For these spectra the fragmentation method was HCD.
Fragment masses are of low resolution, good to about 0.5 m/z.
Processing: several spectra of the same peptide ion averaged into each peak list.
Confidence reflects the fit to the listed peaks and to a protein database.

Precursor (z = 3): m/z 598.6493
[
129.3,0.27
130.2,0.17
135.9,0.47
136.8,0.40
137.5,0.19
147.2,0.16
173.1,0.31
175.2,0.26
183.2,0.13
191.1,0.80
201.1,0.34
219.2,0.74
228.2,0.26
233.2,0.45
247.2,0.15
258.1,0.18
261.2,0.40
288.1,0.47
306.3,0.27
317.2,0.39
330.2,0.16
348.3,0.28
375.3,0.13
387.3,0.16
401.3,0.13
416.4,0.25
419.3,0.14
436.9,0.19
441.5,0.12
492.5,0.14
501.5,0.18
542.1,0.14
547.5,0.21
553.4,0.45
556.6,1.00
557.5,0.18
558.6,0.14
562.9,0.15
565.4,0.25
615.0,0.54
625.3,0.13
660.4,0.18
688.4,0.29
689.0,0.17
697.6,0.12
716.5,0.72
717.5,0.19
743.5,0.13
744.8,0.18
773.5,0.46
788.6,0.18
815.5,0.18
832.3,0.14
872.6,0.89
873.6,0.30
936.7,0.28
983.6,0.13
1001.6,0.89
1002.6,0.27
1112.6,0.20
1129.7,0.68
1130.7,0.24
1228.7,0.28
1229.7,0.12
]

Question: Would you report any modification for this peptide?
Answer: The answer is no.

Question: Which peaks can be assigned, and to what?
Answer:
175.2 y1 +R
317.2 y3 +AA
416.4 y4 +V
553.4 y5 +H
716.5 y6 +Y
815.5 y7 +V
872.6 y8 +G
436.9 y8²⁺
1001.6 y9 +E
501.5 y9²⁺
1129.7 y10 +Q
565.4 y10²⁺
1228.7 y11 +V
615.0 y11²⁺
688.4 y12²⁺ +F
788.6 y14²⁺ +SL
219.2 b2 +FA
306.3 b3 +S
419.3 b4 +L
228.2 y2-H2O
492.5 y9-H2O²⁺
1112.6 y10-NH3
201.1 b2-H2O
401.3 b4-H2O
191.1 a2
717.5 y6 13C
873.6 y8 13C
1002.6 y9 13C
1130.7 y10 13C
1229.7 y11 13C

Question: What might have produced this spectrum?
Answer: FASLFVQEGVYHVAAR 99%

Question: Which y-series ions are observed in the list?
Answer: y1, y3, y4, y5, y6, y7, y8, y9, y10, y11, y12 and y14.

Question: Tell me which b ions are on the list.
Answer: b2, b3 and b4.

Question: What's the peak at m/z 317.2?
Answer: m/z: 317.2 | Ion: y3 | Description: the last 3 residues (AAR), charge 1+